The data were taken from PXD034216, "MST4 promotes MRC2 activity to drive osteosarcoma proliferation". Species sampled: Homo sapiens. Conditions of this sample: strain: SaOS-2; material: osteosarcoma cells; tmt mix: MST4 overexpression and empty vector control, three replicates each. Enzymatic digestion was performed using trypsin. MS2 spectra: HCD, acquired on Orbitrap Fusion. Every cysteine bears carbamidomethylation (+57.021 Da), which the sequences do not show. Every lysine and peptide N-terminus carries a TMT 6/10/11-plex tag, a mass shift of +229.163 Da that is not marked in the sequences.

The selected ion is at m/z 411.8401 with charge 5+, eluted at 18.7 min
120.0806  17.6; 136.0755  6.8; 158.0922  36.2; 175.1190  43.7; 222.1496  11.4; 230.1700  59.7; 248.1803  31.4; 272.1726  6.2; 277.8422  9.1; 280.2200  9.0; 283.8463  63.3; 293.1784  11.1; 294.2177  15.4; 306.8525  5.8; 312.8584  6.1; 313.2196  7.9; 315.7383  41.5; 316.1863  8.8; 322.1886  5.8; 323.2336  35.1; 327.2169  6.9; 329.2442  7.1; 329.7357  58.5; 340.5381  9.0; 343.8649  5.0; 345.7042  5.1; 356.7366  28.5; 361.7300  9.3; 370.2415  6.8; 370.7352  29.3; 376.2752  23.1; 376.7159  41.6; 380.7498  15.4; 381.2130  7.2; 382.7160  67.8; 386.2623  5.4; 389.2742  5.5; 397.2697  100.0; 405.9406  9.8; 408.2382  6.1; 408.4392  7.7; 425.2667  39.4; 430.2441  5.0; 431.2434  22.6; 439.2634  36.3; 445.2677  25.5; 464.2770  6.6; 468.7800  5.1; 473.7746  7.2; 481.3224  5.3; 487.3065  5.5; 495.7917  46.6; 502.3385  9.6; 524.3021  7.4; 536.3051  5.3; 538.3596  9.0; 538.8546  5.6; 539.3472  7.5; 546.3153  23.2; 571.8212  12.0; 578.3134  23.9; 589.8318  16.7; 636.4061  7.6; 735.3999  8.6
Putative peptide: GRPISHSTTEDLKR, 99%
PTMs: only the fixed ones; Molecular formula: C82[13C]8H153N25[15N]2O27; Matched intensity: 36%; Backbone bonds with an ion: 10 of 13; Order taken from the database: G1-R2, P3-I4, L12-K13
Labelled peaks: y1-NH3 = 158.0922, y1 = 175.1190, b2^2 = 222.1496, cleaved tag = 230.1700, b6^3 = 293.1784, b7^3 = 322.1886, y3^2 = 323.2336, b4^2 = 327.2169, b5-H2O^2 = 361.7300, b5^2 = 370.7352, y4^2 = 380.7498, precursor-H2O^5 = 408.2382, precursor-H2O^5 isotope = 408.4392, b6^2 = 439.2634, y5^2 = 445.2677, b7-H2O^2 = 473.7746, y6^2 = 495.7917, b8-H2O^2 = 524.3021, y7^2 = 546.3153, y8^2 = 589.8318, b4-NH3 = 636.4061